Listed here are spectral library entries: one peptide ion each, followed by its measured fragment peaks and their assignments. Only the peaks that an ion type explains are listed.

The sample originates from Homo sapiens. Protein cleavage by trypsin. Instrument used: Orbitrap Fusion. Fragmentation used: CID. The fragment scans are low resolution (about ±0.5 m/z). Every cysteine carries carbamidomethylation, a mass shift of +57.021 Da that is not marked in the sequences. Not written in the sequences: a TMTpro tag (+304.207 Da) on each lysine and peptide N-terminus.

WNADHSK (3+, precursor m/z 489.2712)
```text
m/z 338.3 intensiteit 18.1 y3++
m/z 395.8 intensiteit 3.7 y4++
m/z 451.3 intensiteit 14.2 y1
m/z 452.3 intensiteit 2.0 y1 iso1
m/z 464.9 intensiteit 20.5 b5++
m/z 483.4 intensiteit 100.0 precursor-H2O+++
m/z 508.2 intensiteit 8.0 b6++
m/z 538.4 intensiteit 20.2 y2
m/z 539.4 intensiteit 4.3 y2 iso1
m/z 605.3 intensiteit 2.4 b2
m/z 675.4 intensiteit 2.8 y3
m/z 676.3 intensiteit 3.2 b3
m/z 791.4 intensiteit 14.9 b4
m/z 792.3 intensiteit 5.1 b4 iso1
```
Conf.: secure

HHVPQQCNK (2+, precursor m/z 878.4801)
```text
m/z 414.2 intensiteit 5.3 a1
m/z 442.3 intensiteit 13.8 b1
m/z 451.4 intensiteit 5.8 y1
m/z 551.4 intensiteit 4.8 a2
m/z 579.4 intensiteit 22.0 b2
m/z 580.2 intensiteit 4.1 b2 iso1
m/z 678.4 intensiteit 75.0 b3
m/z 679.4 intensiteit 9.7 b3 iso1
m/z 725.6 intensiteit 7.2 y3
m/z 869.5 intensiteit 9.6 precursor-H2O++
m/z 1078.7 intensiteit 100.0 y6
m/z 1079.7 intensiteit 32.9 y6 iso1
m/z 1177.7 intensiteit 8.4 y7
m/z 1314.8 intensiteit 12.9 y8
```
Conf.: secure

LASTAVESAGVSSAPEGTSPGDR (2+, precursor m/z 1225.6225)
```text
m/z 418.3 intensiteit 21.7 b1
m/z 489.4 intensiteit 17.5 b2
m/z 689.4 intensiteit 28.2 y7
m/z 748.5 intensiteit 29.0 b5
m/z 847.6 intensiteit 41.2 b6
m/z 915.5 intensiteit 100.0 y9
m/z 916.5 intensiteit 40.1 y9 iso1
m/z 976.6 intensiteit 58.6 b7
m/z 977.6 intensiteit 30.1 b7 iso1
m/z 986.5 intensiteit 24.0 y10
m/z 1045.7 intensiteit 27.5 b8-H2O
m/z 1046.7 intensiteit 20.9 b8-H2O iso1
m/z 1063.6 intensiteit 21.9 b8
m/z 1073.5 intensiteit 19.3 y11
m/z 1116.7 intensiteit 33.2 b9-H2O
m/z 1117.7 intensiteit 20.1 b9-H2O iso1
m/z 1134.7 intensiteit 19.2 b9
m/z 1160.5 intensiteit 70.7 y12
m/z 1161.6 intensiteit 39.2 y12 iso1
m/z 1191.7 intensiteit 23.1 b10
m/z 1290.8 intensiteit 56.1 b11
m/z 1291.8 intensiteit 35.4 b11 iso1
m/z 1316.7 intensiteit 48.5 y14
m/z 1317.7 intensiteit 36.2 y14 iso1
m/z 1377.8 intensiteit 20.1 b12
m/z 1387.7 intensiteit 17.7 y15
m/z 1388.7 intensiteit 18.3 y15 iso1
m/z 1474.7 intensiteit 47.4 y16
m/z 1475.7 intensiteit 41.7 y16 iso1
m/z 1517.8 intensiteit 48.7 b14-H2O
m/z 1518.8 intensiteit 35.2 b14-H2O iso1
m/z 1535.8 intensiteit 17.9 b14
m/z 1603.8 intensiteit 38.1 y17
m/z 1604.8 intensiteit 33.8 y17 iso1
m/z 1702.8 intensiteit 20.4 y18
m/z 1703.8 intensiteit 19.9 y18 iso1
```
Conf.: secure

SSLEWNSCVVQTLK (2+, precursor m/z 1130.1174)
```text
m/z 451.3 intensiteit 83.7 y1 or a2
m/z 479.2 intensiteit 13.4 b2
m/z 564.5 intensiteit 39.8 y2
m/z 592.3 intensiteit 24.0 b3
m/z 665.5 intensiteit 56.6 y3
m/z 721.4 intensiteit 66.5 b4
m/z 775.5 intensiteit 17.2 y4-H2O
m/z 776.5 intensiteit 30.7 y4-NH3
m/z 793.6 intensiteit 52.4 y4
m/z 892.6 intensiteit 67.4 y5
m/z 893.6 intensiteit 13.8 y5 iso1
m/z 907.5 intensiteit 52.1 b5
m/z 991.6 intensiteit 22.7 y6
m/z 1021.5 intensiteit 48.1 b6
m/z 1108.6 intensiteit 28.7 b7
m/z 1121.4 intensiteit 66.5 precursor-H2O++
m/z 1151.7 intensiteit 27.2 y7
m/z 1238.7 intensiteit 54.2 y8
m/z 1239.6 intensiteit 14.4 y8 iso1
m/z 1268.6 intensiteit 19.4 b8
m/z 1352.7 intensiteit 61.1 y9
m/z 1353.7 intensiteit 15.3 y9 iso1
m/z 1367.7 intensiteit 66.2 b9
m/z 1368.7 intensiteit 19.3 b9 iso1
m/z 1466.7 intensiteit 100.0 b10
m/z 1467.7 intensiteit 34.8 b10 iso1
m/z 1538.9 intensiteit 66.4 y10
m/z 1539.7 intensiteit 23.8 y10 iso1
m/z 1594.8 intensiteit 52.2 b11
m/z 1595.8 intensiteit 16.8 b11 iso1
m/z 1667.9 intensiteit 26.4 y11
m/z 1677.8 intensiteit 13.8 b12-H2O
m/z 1695.8 intensiteit 23.3 b12
m/z 1790.9 intensiteit 31.8 b13-H2O
m/z 1791.8 intensiteit 17.7 b13-H2O iso1
m/z 1808.9 intensiteit 34.7 b13
m/z 1809.8 intensiteit 20.4 b13 iso1
```
Conf.: secure